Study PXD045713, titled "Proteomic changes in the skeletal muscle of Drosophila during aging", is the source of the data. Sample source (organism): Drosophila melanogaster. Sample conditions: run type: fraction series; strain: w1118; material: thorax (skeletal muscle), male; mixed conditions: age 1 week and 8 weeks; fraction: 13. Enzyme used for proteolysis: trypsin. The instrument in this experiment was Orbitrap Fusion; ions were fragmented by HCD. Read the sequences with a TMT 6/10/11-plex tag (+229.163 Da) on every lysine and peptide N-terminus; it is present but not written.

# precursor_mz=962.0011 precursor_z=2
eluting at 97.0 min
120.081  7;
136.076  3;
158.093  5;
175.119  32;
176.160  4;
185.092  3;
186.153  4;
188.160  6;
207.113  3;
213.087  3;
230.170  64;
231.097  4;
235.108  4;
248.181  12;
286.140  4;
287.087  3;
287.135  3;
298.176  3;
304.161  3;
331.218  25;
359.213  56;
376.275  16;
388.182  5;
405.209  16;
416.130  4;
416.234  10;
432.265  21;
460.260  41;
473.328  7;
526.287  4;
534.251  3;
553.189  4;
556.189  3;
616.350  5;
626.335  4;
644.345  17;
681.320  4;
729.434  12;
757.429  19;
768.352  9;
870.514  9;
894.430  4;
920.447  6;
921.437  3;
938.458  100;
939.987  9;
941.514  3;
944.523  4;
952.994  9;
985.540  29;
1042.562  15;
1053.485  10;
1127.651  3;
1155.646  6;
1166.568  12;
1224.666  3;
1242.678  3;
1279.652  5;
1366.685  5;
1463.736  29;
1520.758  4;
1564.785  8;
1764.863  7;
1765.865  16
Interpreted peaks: 175.119 [y1], 304.161 [y2], 405.209 [y3], 534.251 [y4], 681.320 [y5], 768.352 [y6], 938.458 [y8], 1053.485 [y9], 1166.568 [y10], 1279.652 [y11], 1366.685 [y12], 1463.736 [y13], 1564.785 [y14], 359.213 [b1], 460.260 [b2], 644.345 [b4], 757.429 [b5], 870.514 [b6], 985.540 [b7], 1042.562 [b8], 1155.646 [b9], 1242.678 [b10], 158.093 [y1-NH3], 287.135 [y2-NH3], 388.182 [y3-NH3], 920.447 [y8-H2O], 921.437 [y8-NH3], 626.335 [b4-H2O], 1224.666 [b10-H2O], 331.218 [a1], 432.265 [a2], 616.350 [a4], 729.434 [a5], 1127.651 [a9], 952.994 [parent-H2O^2], 185.092 [internal PS], 207.113 [internal SF-CO], 213.087 [internal ET-H2O], 231.097 [internal ET], 235.108 [internal SF], 286.140 [internal TPS], 298.176 [internal PSI], 526.287 [internal PSILD], 120.081 [immonium F], 230.170 [intact tag]
What it could be:
#1 ETPSILDGISFETER (very high)
Mods: only the fixed ones | Chemical formula: C81[13C]4H136N19[15N]O30 | Theoretical neutral mass: 1921.9836 Da | Mass error: +2.1 ppm | Intensity explained: 84%